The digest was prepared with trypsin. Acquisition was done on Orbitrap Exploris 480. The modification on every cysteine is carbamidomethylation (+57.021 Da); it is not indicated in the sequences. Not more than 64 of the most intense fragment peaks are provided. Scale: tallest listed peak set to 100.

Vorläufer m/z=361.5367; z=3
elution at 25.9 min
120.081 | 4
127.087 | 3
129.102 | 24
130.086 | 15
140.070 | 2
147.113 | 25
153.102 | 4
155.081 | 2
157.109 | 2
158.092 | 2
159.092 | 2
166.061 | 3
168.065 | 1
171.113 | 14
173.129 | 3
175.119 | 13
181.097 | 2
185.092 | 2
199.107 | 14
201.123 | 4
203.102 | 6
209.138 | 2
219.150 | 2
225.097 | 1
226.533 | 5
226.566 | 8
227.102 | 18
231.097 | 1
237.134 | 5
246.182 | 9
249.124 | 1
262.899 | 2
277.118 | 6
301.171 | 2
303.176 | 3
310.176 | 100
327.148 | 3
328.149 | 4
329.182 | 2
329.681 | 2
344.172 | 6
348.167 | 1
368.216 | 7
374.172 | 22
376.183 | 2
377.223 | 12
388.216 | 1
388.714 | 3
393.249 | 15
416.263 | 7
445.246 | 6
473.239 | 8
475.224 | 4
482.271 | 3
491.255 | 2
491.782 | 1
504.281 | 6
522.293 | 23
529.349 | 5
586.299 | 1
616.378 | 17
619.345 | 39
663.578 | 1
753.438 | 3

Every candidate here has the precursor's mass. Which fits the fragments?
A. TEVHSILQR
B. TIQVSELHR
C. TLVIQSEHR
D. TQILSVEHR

Option: A; peptide: TEVHSILQR.

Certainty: 99%
Ions assigned:
- y5, 616.378
- y1, 175.119
- y6^2, 377.223
- y6-H2O^2, 368.216
- y3, 416.263
- a2, 203.102
- y4, 529.349
- y2, 303.176
- y8-H2O^2, 482.271
- y6, 753.438
- y1-H2O, 157.109
- y1-NH3, 158.092
- b2, 231.097